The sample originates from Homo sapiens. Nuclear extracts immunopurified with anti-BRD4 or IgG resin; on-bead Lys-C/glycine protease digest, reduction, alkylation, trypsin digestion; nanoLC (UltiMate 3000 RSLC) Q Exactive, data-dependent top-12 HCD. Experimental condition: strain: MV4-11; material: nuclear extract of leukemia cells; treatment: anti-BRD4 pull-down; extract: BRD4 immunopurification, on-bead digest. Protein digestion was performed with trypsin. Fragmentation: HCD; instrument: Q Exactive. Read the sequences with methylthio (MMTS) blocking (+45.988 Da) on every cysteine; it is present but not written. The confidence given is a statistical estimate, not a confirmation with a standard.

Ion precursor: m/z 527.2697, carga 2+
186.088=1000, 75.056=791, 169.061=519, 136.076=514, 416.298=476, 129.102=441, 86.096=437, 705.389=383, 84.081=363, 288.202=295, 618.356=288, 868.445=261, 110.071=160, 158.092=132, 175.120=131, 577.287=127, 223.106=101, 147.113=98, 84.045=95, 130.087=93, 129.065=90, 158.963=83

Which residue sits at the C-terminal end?
Lysine (K)

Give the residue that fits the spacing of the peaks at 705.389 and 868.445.
The residue matching the gap of 163.056 is tyrosine (Y), residue mass 163.063.

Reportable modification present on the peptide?
Negative.

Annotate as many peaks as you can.
147.113: y1, 416.298: y3, 618.356: y5, 705.389: y6, 868.445: y7, 186.088: b2, 129.102: y1-H2O, 130.087: y1-NH3, 169.061: b2-NH3, 158.092: a2, 84.045: Imm-Q-NH3, 84.081: Imm-K-NH3, 86.096: Imm-L/I, 136.076: Imm-Y

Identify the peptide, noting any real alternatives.
GQYSSDLRK
Estimated probability: 99%
Also possible: n/a